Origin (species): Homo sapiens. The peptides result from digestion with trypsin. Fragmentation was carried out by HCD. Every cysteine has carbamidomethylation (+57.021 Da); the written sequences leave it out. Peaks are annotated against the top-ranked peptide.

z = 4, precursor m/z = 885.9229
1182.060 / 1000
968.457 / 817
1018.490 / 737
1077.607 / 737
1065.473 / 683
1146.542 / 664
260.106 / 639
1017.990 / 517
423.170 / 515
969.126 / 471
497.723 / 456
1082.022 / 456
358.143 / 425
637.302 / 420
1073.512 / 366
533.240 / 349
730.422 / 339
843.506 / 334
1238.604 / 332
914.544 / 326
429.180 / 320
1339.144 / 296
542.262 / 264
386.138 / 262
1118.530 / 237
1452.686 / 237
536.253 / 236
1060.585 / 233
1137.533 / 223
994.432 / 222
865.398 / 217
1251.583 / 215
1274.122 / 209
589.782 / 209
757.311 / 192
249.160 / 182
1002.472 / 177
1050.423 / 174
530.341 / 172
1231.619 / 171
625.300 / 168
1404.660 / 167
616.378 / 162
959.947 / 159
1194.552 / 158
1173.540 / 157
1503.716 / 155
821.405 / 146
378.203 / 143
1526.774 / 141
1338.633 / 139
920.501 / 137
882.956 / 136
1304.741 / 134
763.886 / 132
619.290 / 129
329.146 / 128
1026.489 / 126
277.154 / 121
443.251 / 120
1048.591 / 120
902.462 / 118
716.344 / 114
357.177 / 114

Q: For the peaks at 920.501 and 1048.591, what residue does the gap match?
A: Spacing 128.090 -> lysine (K), residue mass 128.095.

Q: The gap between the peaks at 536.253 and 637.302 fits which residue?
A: Peak-to-peak difference 101.049; matches threonine (T), residue mass 101.048.

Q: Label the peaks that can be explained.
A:
y4: 530.341
y7: 920.501
y8: 1048.591
y11: 1526.774
y11++: 763.886
y12++: 821.405
y14++: 968.457
y15++: 1017.990
y16++: 1082.022
y17++: 1146.542
y18++: 1182.060
y19++: 1238.604
y20++: 1274.122
y21++: 1338.633
y23++: 1452.686
y24+++: 1002.472
b2: 260.106
b3: 423.170
b4: 536.253
b5: 637.302
b7: 865.398
b8: 994.432
b9: 1065.473
y14-NH3++: 959.947
y16-NH3++: 1073.512
y17-H2O++: 1137.533
y18-NH3++: 1173.540
b5-H2O: 619.290
b6-H2O: 716.344
int YI-CO: 249.160
int YI: 277.154
int AEQ: 329.146
int EQV: 357.177
int PME: 358.143
int YIT: 378.203
int PMEA: 429.180
int PMEAL: 542.262
y15++ M+1: 1018.490
y21++ M+1: 1339.144

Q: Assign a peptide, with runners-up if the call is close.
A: CVYITPMEALAEQVYMDWYEKFQDRLNK (very high, 99%)

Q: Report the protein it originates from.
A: U5 small nuclear ribonucleoprotein 200 kDa helicase (SNRNP200, O75643), residues 1376 to 1403.

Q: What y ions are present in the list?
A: y4, y7, y8, y11, y12, y14, y15, y16, y17, y18, y19, y20, y21, y23 and y24.